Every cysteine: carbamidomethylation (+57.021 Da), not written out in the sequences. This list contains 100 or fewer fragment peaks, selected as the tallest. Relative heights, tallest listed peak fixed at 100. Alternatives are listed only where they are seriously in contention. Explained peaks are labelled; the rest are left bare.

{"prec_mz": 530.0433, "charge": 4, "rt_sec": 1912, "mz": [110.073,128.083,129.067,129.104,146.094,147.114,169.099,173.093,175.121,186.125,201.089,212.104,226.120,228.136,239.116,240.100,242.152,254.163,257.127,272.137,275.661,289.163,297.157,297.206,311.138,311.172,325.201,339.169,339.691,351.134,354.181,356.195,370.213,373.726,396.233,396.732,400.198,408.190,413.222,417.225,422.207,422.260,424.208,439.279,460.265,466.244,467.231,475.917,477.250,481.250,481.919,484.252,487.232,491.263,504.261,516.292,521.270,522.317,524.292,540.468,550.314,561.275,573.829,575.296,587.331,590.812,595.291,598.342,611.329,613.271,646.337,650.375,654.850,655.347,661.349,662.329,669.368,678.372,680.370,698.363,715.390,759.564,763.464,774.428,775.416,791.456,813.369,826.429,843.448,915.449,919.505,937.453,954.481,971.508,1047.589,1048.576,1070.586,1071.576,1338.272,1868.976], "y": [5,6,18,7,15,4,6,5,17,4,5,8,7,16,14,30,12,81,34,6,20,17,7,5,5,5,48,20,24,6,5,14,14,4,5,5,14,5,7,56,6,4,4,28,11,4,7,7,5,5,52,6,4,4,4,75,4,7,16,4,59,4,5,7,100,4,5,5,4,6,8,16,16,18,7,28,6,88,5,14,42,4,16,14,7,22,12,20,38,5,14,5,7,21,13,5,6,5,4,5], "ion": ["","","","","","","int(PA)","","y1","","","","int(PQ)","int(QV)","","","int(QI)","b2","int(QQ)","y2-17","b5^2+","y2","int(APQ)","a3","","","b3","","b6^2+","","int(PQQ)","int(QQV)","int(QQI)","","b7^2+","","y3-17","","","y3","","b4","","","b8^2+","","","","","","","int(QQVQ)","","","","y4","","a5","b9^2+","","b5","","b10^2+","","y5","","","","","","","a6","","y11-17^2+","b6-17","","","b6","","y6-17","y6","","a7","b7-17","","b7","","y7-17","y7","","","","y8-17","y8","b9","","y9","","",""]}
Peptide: RPAPQQIQQVQQQAVQNR
Match probability: 0.99
Formula: C88H149N33O28; Error: +9.0 ppm; Cleavages seen: 16 of 17; Protein match: SWI/SNF-related matrix-associated actin-dependent regulator of chromatin subfamily D member 1 (SMARCD1, Q96GM5); Location: 102-119; Protein's organism: Homo sapiens

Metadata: Source species: Homo sapiens. Digestion enzyme: trypsin. Fragmented using HCD.